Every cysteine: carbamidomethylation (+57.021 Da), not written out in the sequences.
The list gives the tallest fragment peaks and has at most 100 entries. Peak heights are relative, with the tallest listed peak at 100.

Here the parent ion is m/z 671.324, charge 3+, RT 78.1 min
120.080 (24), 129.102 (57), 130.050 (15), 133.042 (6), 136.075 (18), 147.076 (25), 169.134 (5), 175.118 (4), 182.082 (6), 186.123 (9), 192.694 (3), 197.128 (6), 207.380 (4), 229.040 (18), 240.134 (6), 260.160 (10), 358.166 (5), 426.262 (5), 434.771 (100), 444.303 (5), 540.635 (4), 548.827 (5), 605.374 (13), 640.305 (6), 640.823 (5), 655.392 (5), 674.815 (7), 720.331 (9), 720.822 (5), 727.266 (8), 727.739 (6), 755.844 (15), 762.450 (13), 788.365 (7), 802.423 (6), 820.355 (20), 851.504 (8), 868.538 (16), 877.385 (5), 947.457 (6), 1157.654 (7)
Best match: KM[Oxidation]NRSQFEELCAELLQ
Assignment confidence: 0.90
Calculated monoisotopic mass: 2010.9503 Da | Matched intensity: 26% | Bonds covered: 6 of 15 | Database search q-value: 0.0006 | From protein: Heat shock protein 105 kDa (HSPH1, Q92598) | Position in protein: 300-315 | Organism: Homo sapiens | Order not fixed by the main ion series: K1-L10
Assignments: imm F 120.080; y1-NH3 130.050; imm C(cam) 133.042; y1 147.076; y2 260.160; b10++ 640.305; b11++ 720.331; b12++ 755.844; b13++ 820.355

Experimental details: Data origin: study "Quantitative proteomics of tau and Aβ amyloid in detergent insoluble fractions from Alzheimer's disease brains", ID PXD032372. The biological material was derived from Homo sapiens. Experimental condition: material: frontal cortex; clinical group: Alzheimer's disease. Cleaved with Lys-N. The mass spectrometer used was Orbitrap Eclipse, with HCD as the fragmentation method.